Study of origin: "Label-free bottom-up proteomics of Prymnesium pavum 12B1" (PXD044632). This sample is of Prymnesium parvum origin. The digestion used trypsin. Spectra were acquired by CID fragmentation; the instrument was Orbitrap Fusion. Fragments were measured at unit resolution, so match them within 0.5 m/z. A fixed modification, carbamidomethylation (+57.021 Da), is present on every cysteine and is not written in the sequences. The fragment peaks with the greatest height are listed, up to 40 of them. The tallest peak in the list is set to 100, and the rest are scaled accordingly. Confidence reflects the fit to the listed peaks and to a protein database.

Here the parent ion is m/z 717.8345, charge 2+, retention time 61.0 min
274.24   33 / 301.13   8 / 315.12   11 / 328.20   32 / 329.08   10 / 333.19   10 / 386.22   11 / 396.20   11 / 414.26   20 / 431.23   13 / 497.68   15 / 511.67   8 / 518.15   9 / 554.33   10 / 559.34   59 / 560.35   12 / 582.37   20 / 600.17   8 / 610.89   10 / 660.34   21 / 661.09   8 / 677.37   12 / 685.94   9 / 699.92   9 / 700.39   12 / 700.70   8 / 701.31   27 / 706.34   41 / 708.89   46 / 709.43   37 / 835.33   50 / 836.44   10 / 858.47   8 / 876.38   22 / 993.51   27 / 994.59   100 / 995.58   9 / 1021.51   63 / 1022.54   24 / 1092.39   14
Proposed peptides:
* LGATAWEM[Oxidation]PEGTR | secure
Modified residues: oxidation on M8
Elemental formula: C61H95N17O21S
Precursor error: -4.5 ppm
Share of listed intensity explained: 52%
Cleavages seen: 6 of 12
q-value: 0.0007
From protein: AAA+ ATPase domain-containing protein (AB1Y20_006266, A0AB34J1D8)
Measured neutral mass: 1433.654 Da
Explained peaks: a4 or y3-H2O 315.12, y3 333.19, a5 386.22, b5-H2O 396.20, b5 414.26, y8 2+ 511.67, y5 559.34, y5 13C 560.35, b6-H2O 582.37, b6 600.17, y6 706.34, p-H2O 2+ 708.89, y7 835.33, y7 13C 836.44, b8-H2O 858.47, b8 876.38, y8 1021.51, y8 13C 1022.54, y9 1092.39